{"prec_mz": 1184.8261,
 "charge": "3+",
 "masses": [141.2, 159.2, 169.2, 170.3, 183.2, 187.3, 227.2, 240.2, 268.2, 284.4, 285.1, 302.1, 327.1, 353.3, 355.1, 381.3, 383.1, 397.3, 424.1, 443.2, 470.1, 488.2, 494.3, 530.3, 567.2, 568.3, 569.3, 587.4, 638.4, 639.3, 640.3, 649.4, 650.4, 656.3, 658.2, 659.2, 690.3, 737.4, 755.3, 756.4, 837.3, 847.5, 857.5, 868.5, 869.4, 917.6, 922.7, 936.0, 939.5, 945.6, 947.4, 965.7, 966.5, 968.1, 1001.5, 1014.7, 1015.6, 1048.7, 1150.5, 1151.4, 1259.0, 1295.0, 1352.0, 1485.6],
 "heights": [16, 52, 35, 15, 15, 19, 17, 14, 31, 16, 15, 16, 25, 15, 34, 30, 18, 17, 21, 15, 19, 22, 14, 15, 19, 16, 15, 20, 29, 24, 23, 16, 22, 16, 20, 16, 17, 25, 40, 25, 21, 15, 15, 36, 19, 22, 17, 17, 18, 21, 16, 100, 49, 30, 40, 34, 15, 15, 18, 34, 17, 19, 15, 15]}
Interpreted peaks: none
Matches: no confident match
Observed mass: 3551.456 Da

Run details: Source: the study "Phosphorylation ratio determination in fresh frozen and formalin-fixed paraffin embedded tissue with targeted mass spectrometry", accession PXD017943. Organism of origin: Homo sapiens. The sample: material: fresh frozen brain tissue; clinical group: glioblastoma multiforme. The mass spectrometer was Orbitrap Fusion Lumos. The fragment scans are low resolution (about ±0.5 m/z).